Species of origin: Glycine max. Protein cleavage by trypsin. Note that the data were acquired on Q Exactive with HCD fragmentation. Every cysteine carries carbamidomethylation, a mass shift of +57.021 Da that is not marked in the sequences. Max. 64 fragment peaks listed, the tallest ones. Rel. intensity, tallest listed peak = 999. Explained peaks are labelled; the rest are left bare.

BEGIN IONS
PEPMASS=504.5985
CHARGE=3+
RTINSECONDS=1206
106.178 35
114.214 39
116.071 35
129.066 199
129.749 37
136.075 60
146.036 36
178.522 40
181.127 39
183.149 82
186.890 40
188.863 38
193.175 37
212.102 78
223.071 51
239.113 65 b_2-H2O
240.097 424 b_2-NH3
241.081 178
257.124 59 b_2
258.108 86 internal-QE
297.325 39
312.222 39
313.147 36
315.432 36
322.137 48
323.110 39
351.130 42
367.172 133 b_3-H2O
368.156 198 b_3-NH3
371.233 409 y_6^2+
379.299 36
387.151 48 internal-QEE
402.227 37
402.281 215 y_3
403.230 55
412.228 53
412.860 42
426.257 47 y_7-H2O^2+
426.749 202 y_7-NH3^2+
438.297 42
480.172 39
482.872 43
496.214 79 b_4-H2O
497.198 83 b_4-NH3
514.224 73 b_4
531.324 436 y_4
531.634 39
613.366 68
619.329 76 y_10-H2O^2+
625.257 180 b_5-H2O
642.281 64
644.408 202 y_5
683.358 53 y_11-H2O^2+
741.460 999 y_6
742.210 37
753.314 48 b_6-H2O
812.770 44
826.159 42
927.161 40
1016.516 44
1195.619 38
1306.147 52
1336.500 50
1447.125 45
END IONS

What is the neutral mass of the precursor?
1510.774 Da; that is (m/z − 1.00728) times 3.

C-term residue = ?
K (lysine).

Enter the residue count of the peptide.
Residue count: 12.

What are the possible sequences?
QQQEEQPLEVRK (confident)